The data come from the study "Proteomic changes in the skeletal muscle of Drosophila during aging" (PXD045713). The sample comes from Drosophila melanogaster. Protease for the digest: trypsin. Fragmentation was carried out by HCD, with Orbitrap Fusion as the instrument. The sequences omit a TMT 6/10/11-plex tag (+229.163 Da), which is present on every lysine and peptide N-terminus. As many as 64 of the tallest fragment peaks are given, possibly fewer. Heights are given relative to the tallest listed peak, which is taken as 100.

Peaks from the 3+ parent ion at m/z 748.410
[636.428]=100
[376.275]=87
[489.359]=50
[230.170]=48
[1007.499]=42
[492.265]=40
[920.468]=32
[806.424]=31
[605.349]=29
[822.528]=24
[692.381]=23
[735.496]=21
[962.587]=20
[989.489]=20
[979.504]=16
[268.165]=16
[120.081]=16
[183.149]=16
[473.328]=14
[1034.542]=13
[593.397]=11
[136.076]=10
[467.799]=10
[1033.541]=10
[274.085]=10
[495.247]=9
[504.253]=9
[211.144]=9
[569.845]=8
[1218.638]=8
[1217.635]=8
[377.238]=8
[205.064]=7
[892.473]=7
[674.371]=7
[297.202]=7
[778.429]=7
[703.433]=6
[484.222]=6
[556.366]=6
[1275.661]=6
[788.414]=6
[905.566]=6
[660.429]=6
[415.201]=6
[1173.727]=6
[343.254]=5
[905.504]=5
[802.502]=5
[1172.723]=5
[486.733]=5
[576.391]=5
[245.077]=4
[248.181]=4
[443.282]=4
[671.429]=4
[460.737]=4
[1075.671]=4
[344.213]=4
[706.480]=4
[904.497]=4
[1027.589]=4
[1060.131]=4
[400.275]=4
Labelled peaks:
* 376.275 = y1 +K
* 489.359 = y2 +L
* 636.428 = y3 +F
* 735.496 = y4 +V
* 822.528 = y5 +S
* 377.238 = b1 +F
* 492.265 = b2 +D
* 605.349 = b3 +L
* 692.381 = b4 +S
* 806.424 = b5 +N
* 920.468 = b6 +N
* 1007.499 = b7 +S
* 1217.635 = b9 +PL
* 905.566 = y6-64
* 962.587 = y7-64
* 1075.671 = y8-64
* 1172.723 = y9-64
* 674.371 = b4-18
* 788.414 = b5-18
* 989.489 = b7-18
* 778.429 = a5
* 892.473 = a6
* 979.504 = a7
* 183.149 = int(PL-28)
* 205.064 = int(GM(ox))
* 211.144 = int(PL)
* 268.165 = int(PLG)
* 415.201 = int(PLGM(ox))
* 120.081 = imm(F)
* 230.170 = cleaved tag
* 1173.727 = y9-64 13C
* 1218.638 = b9 13C
Proposed peptide: FDLSNNSPLGM(ox)SVFLK
Probability correct: 0.99
Alternative assignments: nothing close
PTMs: oxidation on M11; Molecular formula: C96[13C]8H165N21[15N]2O29S; Theoretical neutral mass: 2242.2073 Da; Intensity explained: 77%; Backbone bonds with an ion: 13 of 15; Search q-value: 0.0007; Precursor neutral mass: 2242.208 Da